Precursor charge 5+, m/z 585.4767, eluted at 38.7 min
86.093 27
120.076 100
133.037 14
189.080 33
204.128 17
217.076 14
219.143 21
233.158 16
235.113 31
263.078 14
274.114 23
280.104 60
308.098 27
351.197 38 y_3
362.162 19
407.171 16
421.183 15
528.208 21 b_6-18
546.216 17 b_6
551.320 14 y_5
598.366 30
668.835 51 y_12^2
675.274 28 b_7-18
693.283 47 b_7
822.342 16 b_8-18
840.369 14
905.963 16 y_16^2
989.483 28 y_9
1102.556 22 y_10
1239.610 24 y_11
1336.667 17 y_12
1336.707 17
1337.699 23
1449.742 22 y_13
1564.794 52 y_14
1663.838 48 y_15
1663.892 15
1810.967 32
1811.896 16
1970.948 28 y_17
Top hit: DTGGSQFFLC[+57.0215]FVDLPHLDGEHTVFGK (0.99)
Modifications: carbamidomethylation on C10
Molecular formula: C133H191N33O40S
Calculated monoisotopic mass: 2922.3647 Da
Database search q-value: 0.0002
Protein: Peptidyl-prolyl cis-trans isomerase (ppiA, O25982)
Residues: 110-135
Protein's organism: Helicobacter pylori

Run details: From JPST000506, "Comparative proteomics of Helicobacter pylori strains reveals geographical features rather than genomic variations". Recorded for this sample: organism: Helicobacter pylori. The sample was digested using trypsin.